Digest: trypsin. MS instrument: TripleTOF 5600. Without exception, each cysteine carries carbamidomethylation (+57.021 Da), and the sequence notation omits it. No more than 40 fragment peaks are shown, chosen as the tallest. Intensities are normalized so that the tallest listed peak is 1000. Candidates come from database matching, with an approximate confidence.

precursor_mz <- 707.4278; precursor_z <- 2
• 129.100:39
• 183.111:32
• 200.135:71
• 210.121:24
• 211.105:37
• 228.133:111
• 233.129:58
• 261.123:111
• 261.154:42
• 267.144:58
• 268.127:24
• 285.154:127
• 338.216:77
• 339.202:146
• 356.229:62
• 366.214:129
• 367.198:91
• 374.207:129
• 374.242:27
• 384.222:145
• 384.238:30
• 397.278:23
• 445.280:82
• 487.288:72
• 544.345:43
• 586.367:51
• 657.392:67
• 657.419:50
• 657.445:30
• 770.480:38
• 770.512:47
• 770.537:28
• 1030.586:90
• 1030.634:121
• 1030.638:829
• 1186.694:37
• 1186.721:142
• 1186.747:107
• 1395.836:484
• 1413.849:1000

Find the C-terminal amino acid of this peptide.
That is lysine (K).

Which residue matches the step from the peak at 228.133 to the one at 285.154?
Delta = 57.021; match: glycine (G) (residue mass 57.021).

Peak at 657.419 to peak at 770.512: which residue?
The residue mass of leucine or isoleucine (L/I) is 113.084, which matches the gap of 113.093.

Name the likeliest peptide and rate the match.
QVGVPYILVALNK 0.99

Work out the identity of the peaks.
y2 +NK 261.154, y3 +L 374.242, y4 +A 445.280, y5 +V 544.345, y6 +L 657.419, y7 +I 770.512, y9 +PY 1030.634, y11 +GV 1186.721, b2 +QV 228.133, b3 +G 285.154, b4 +V 384.222, y3-H2O 356.229, b2-H2O 210.121, b2-NH3 211.105, b3-H2O 267.144, b3-NH3 268.127, b4-H2O 366.214, b4-NH3 367.198, a2 200.135, parent 1413.849, internal PYI 374.207, internal ILVA 397.278, internal PYIL 487.288, internal PYILVA 657.392

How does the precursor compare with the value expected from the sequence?
The calculated m/z comes out at 707.4268, for an error of +1.4 ppm.

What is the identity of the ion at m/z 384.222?
m/z 384.222 is b4: the first 4 residues (QVGV), charge 1+.

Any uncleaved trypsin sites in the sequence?
It has none.